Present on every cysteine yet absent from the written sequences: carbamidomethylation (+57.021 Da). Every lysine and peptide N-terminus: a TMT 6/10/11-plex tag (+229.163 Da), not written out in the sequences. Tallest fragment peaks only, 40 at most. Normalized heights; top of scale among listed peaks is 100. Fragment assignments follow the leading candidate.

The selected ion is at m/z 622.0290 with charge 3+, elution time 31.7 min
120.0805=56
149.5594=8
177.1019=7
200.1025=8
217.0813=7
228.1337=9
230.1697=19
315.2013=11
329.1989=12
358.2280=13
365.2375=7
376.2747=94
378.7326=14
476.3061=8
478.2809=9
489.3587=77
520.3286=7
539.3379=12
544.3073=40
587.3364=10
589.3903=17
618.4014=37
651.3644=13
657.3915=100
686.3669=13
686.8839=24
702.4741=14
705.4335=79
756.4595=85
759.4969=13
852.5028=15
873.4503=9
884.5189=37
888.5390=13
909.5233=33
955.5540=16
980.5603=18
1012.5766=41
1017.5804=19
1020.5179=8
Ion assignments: [(376.27, "y1 +K"), (489.36, "y2 +I"), (618.40, "y3 +E"), (705.43, "y4 +S"), (852.50, "y5 +F"), (909.52, "y6 +G"), (980.56, "y7 +A"), (358.23, "b1 +Q"), (544.31, "b2 +W"), (657.39, "b3 +L"), (756.46, "b4 +V"), (884.52, "b5 +Q"), (955.55, "b6 +A"), (1012.58, "b7 +G"), (200.10, "int. QA"), (217.08, "int. SE"), (228.13, "int. VQ"), (120.08, "immonium F"), (230.17, "whole tag")]
Plausible peptides:
  QWLVQAGFSEIK - 99%
Modifications: only the fixed ones | Mass error: -0.5 ppm | Explained intensity: 76% | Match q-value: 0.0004 | Protein: Methyltransferase-like protein (CTHT_0058360, G0SCT5) | Taxon: Chaetomium thermophilum | Observed mass: 1863.065 Da | Order not fixed by the main ion series: none

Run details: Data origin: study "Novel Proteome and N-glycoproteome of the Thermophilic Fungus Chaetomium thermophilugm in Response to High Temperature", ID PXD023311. Origin (species): Thermochaetoides thermophila. Experimental condition: strain: CGMCC 3.17990; material: mycelium; medium: CCM medium; time: 3 days growth; temperature: 30, 50 and 55 °C mixed in one TMT set; fraction: 2. Proteolysis: trypsin. MS/MS on Q Exactive Plus, fragmentation by HCD.